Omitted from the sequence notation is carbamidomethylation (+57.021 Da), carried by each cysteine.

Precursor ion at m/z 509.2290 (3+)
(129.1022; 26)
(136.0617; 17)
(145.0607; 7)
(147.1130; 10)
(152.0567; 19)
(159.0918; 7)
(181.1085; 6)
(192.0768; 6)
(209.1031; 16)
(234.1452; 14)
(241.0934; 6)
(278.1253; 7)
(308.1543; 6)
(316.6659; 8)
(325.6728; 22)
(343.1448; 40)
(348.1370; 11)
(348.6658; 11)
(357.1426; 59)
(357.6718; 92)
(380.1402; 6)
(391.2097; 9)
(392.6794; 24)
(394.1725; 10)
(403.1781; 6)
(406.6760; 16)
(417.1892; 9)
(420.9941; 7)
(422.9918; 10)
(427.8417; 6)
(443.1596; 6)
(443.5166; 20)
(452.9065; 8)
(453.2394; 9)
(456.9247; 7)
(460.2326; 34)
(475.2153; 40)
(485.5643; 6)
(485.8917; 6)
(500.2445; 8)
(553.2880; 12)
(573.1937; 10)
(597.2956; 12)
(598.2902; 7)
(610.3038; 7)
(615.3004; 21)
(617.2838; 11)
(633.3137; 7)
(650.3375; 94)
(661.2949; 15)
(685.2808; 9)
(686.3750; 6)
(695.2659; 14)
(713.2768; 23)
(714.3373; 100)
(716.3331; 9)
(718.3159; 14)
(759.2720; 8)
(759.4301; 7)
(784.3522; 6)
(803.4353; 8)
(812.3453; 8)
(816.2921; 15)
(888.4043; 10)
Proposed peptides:
  AHS(+79.97)ISHVPGTHM(+15.99)R [95%]
PTMs: phosphorylation on S3 and oxidation on M12
Monoisotopic mass: 1524.6657 Da
Cleavages seen: 4 of 12
Fragment ions: 181.1085: a2 | 209.1031: b2 | 278.1253: b3-H3PO4 | 308.1543: b6-H3PO4^2+ | 325.6728: y6-CH4SO^2+ | 348.1370: b6-H2O^2+ | 348.6658: y6-H2O^2+ | 357.1426: b6^2+ | 357.6718: y6^2+ | 391.2097: b4-H3PO4 | 406.6760: b7^2+ | 553.2880: y5-CH4SO | 610.3038: y11-H3PO4^2+ | 615.3004: b6-H3PO4 | 617.2838: y5 | 650.3375: y6-CH4SO | 685.2808: a6 | 695.2659: b6-H2O | 713.2768: b6 | 714.3373: y6 | 784.3522: a7 | 812.3453: b7

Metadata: Species in the dataset: Saccharomyces cerevisiae and Homo sapiens. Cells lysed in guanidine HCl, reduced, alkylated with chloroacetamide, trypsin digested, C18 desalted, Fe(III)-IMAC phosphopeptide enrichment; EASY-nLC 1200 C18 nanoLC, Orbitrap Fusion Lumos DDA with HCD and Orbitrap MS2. Experimental condition: extract: phosphopeptides (Fe(III)-IMAC enrichment). Mass spectrometer used: Orbitrap Fusion Lumos.